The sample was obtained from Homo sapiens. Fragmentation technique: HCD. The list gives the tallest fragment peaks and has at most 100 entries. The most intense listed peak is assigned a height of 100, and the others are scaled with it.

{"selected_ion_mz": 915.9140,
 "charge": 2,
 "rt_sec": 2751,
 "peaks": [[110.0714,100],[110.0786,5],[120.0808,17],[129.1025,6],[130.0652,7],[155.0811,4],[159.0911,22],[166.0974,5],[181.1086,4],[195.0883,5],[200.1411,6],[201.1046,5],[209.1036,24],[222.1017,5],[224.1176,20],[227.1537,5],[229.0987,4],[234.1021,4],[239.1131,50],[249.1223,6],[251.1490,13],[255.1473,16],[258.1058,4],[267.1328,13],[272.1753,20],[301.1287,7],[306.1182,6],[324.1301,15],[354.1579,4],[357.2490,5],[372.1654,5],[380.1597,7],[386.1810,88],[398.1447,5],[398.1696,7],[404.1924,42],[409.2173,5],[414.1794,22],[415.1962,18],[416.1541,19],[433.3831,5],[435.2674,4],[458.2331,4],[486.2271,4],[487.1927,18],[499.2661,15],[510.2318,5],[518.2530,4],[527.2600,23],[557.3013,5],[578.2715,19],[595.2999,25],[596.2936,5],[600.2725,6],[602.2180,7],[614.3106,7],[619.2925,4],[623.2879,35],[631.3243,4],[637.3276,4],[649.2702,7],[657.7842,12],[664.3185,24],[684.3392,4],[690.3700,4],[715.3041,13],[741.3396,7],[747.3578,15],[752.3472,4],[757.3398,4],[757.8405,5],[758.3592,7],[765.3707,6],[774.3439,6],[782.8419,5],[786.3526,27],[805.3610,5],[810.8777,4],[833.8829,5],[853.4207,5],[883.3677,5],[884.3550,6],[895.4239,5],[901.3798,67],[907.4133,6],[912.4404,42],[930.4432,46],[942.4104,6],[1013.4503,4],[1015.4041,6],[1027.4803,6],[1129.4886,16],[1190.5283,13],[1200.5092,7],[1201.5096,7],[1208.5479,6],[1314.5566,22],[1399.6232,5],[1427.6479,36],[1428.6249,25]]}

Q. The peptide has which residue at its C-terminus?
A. Phenylalanine [F].

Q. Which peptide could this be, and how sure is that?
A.
  WLDAHYDPMANIHTF	very strong

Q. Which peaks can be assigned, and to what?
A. 110.0714 Imm-H, 386.1810 y3-H2O, 901.3798 b7, 239.1131 internal HT, 930.4432 y8, 404.1924 y3, 912.4404 y8-H2O, 1427.6479 b12, 623.2879 b5, 786.3526 b6, 595.2999 a5, 209.1036 internal AH, 664.3185 internal PMANIH, 527.2600 internal PMANI, 159.0911 Imm-W, 1314.5566 b11, 414.1794 internal PMAN, 272.1753 a2, 416.1541 internal HYD, 415.1962 b3, 487.1927 internal DAHY, 120.0808 Imm-F, 1129.4886 b9, 499.2661 y4-H2O, 324.1301 internal DAH, 267.1328 y2, 251.1490 internal IH, 1190.5283 y10-H2O, 657.7842 b11++, 301.1287 internal HY, 1201.5096 b10 isotope, 649.2702 b11-NH3++, 758.3592 a6, 1200.5092 b10, 249.1223 y2-H2O, 1208.5479 y10, 1027.4803 y9-H2O, 907.4133 parent-NH3++, 774.3439 b13-NH3++, 372.1654 internal AHY, 1399.6232 y12-NH3, 883.3677 b7-H2O, 201.1046 internal PM-CO, 757.8405 y13-H2O++ isotope, 782.8419 b13++, 684.3392 y6-H2O, 229.0987 internal PM, 757.3398 y13-H2O++, 486.2271 b4, 631.3243 y5, 181.1086 internal AH-CO

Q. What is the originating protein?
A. BBSome complex member BBS1 (BBS1, Q8NFJ9), residues 23 to 37.

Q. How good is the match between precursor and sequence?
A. The calculated m/z comes out at 915.9170, for an error of -3.3 ppm.